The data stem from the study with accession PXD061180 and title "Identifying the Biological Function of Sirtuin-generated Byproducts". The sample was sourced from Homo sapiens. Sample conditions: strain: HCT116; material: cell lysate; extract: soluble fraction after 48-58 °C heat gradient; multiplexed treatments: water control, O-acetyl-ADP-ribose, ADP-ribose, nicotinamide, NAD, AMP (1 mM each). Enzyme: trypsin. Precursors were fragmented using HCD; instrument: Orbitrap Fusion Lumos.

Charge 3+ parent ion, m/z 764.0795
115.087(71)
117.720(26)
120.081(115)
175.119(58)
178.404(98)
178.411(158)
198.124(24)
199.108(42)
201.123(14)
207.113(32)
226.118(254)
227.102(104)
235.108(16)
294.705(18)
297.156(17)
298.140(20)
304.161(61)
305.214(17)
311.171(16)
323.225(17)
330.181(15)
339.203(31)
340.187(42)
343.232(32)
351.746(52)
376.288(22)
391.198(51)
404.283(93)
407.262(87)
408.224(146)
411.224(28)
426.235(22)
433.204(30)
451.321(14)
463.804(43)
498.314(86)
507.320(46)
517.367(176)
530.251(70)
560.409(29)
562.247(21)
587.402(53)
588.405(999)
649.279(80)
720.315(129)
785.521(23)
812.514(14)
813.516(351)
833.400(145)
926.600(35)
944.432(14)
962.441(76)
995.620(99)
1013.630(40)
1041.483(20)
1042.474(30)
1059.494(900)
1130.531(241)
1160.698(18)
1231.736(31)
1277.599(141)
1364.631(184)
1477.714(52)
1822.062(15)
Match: (tmtpro)-VLAPQISFAPEIASEEER
Chance of being right: 0.99
Could also be: none in contention
Mods: a TMTpro tag on the N-terminus
Chemical formula: C96[13C]7H165N23[15N]2O33
Monoisotopic mass: 2289.2177 Da
Precursor error: -0.5 ppm
Matched intensity: 82%
Bond coverage: 16 of 17
Neutral mass: 2289.217 Da
Residues the ladder does not order: P4-Q5
Matched peaks: 175.119 y1, 304.161 y2, 433.204 y3, 562.247 y4, 649.279 y5, 720.315 y6, 833.400 y7, 962.441 y8, 1059.494 y9, 530.251 y9++, 1130.531 y10, 1277.599 y11, 1364.631 y12, 1477.714 y13, 404.283 b1, 517.367 b2, 588.405 b3, 813.516 b5, 926.600 b6, 1013.630 b7, 1160.698 b8, 1231.736 b9, 944.432 y8-H2O, 1041.483 y9-H2O, 1042.474 y9-NH3, 995.620 b7-H2O, 376.288 a1, 560.409 a3, 785.521 a5, 198.124 internal PQ-CO, 199.108 internal PE-CO, 201.123 internal IS, 207.113 internal SF-CO, 226.118 internal PQ, 227.102 internal PE, 235.108 internal SF, 297.156 internal APQ, 298.140 internal APE, 339.203 internal PQI, 340.187 internal PEI, 411.224 internal APEI, 426.235 internal PQIS, 120.081 Imm-F, 305.214 whole tag